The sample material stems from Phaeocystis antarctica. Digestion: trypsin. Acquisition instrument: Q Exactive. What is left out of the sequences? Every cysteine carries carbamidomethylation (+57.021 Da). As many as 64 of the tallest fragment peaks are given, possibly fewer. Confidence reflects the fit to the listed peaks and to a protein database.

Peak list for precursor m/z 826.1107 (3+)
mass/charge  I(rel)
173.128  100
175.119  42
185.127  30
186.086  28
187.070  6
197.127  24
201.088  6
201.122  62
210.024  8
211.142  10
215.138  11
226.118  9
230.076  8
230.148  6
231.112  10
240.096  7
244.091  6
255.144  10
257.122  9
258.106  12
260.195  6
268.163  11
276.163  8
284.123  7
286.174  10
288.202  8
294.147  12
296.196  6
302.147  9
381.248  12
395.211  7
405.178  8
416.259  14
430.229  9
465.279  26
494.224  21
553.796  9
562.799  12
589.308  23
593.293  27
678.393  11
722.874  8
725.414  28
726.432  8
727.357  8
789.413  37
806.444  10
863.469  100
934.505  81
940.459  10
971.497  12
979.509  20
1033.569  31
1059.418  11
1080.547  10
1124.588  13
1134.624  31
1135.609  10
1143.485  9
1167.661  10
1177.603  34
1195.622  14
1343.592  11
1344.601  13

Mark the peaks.
175.119	y1
288.202	y2
416.259	y3
678.393	y5
806.444	y6
863.469	y7
934.505	y8
1033.569	y9
1134.624	y10
185.127	b2
286.174	b3
1124.588	b12
562.799	b12²⁺
1195.622	b13
789.413	y6-NH3
395.211	y6-NH3²⁺
268.163	b3-H2O
381.248	b4-H2O
553.796	b12-H2O²⁺
1177.603	b13-H2O
589.308	b13-H2O²⁺
173.128	int(TV-CO)
186.086	int(GQ)
187.070	int(AD)
197.127	int(IT-H2O)
201.122	int(TV)
215.138	int(IT)
244.091	int(ADG)
257.122	int(AGQ)
258.106	int(AAD)
284.123	int(PAD)

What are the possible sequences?
AITIKPADGAADAFTVAGQYVQIR
Estimated confidence: confident, 99%

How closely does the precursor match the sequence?
Expected m/z 826.1113; deviation -0.8 ppm.